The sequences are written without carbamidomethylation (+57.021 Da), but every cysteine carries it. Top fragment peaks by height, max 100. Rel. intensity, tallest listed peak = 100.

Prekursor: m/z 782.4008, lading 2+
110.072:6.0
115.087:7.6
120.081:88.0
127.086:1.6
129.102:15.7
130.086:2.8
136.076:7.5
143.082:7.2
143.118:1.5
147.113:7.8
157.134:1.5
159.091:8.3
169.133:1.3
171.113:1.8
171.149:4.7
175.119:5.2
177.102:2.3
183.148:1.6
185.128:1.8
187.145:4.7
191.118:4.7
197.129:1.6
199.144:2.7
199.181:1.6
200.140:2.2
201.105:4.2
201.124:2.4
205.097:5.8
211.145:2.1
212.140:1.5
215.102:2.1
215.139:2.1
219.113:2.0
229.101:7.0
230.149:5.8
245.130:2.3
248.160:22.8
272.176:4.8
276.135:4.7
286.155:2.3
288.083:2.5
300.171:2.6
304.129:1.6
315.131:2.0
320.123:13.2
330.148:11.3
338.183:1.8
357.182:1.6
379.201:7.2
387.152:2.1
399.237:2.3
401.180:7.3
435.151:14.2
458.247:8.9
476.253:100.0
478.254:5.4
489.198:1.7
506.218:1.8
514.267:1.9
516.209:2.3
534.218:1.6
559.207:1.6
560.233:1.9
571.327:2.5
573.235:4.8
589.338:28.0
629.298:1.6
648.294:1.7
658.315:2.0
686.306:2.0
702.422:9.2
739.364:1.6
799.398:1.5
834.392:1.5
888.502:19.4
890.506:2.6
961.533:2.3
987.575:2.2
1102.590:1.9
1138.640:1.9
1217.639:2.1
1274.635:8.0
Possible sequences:
- AAFGDDVWILPMTK: 0.99
Molecular formula: C73H110N16O20S
Error: +4.3 ppm
Bonds covered: 11 of 13
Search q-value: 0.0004
Precursor neutral mass: 1562.787 Da
Order taken from the database: G4-D5
Annotated peaks: 115.087 is a2+ | 120.081 is imm F | 129.102 is y1-H2O+ | 130.086 is y1-NH3+ | 143.082 is b2+ | 147.113 is y1+ | 159.091 is imm W | 177.102 is int FG-CO | 183.148 is int LP-CO | 191.118 is int AF-CO | 201.105 is int PM-CO | 205.097 is int FG | 211.145 is int LP | 215.102 is int DV | 219.113 is int AF | 229.101 is int PM | 230.149 is y2-H2O+ | 248.160 is y2+ | 272.176 is int WI-CO | 276.135 is int AFG | 286.155 is int VW | 288.083 is int GDD | 300.171 is int WI | 320.123 is int FGD | 330.148 is int PMT | 379.201 is y3+ | 387.152 is int GDDV | 399.237 is int VWI | 401.180 is int DVW | 435.151 is int FGDD | 458.247 is y4-H2O+ | 476.253 is y4+ | 514.267 is int DVWI | 516.209 is int DDVW | 571.327 is y5-H2O+ | 589.338 is y5+ | 702.422 is y6+ | 888.502 is y7+ | 987.575 is y8+ | 1102.590 is y9+ | 1274.635 is y11+

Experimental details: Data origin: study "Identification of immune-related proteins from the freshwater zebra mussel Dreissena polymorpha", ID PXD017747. The sample is from Dreissena polymorpha. Proteolytic enzyme: trypsin. For these measurements the instrument was Q Exactive HF.